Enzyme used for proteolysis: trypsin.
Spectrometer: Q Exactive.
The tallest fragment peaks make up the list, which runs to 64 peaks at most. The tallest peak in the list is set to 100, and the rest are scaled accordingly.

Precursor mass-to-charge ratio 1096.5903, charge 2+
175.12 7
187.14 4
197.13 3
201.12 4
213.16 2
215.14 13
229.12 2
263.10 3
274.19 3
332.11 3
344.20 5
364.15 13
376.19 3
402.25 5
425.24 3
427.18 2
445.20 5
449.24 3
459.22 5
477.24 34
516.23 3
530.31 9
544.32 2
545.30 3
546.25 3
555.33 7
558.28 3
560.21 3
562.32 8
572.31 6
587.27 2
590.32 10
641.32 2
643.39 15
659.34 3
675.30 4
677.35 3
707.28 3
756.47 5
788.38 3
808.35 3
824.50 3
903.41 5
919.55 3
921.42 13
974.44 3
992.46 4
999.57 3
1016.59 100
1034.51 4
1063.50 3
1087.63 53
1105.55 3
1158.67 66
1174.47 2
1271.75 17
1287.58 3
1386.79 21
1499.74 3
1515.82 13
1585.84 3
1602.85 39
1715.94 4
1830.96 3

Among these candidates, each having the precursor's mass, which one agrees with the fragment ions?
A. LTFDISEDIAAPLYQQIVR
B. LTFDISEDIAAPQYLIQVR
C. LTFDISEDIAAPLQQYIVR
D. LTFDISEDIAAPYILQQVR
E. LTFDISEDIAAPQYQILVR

D; LTFDISEDIAAPYILQQVR. Looking at matched b and y ions, we get 21 for A, 21 for B, 20 for C, 24 for D and 20 for E.

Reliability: firm
Annotated peaks:
y1: 175.12
a2: 187.14
b2-H2O: 197.13
internal-IS: 201.12
b2: 215.14
internal-DI: 229.12
internal-FD: 263.10
y2: 274.19
internal-SED: 332.11
b3-H2O: 344.20
internal-TFD: 364.15
internal-FDI: 376.19
y3: 402.25
internal-DISE: 445.20
a4: 449.24
b4-H2O: 459.22
b4: 477.24
y4: 530.31
y9^2: 544.32
a5: 562.32
b5-H2O: 572.31
b5: 590.32
y5: 643.39
b6-H2O: 659.34
b6: 677.35
y6: 756.47
b7-H2O: 788.38
b8-H2O: 903.41
y7: 919.55
b8: 921.42
y8-NH3: 999.57
y8: 1016.59
b9: 1034.51
y9: 1087.63
b10: 1105.55
y10: 1158.67
y11: 1271.75
y12: 1386.79
y13: 1515.82
y14-NH3: 1585.84
y14: 1602.85
y15: 1715.94
y16: 1830.96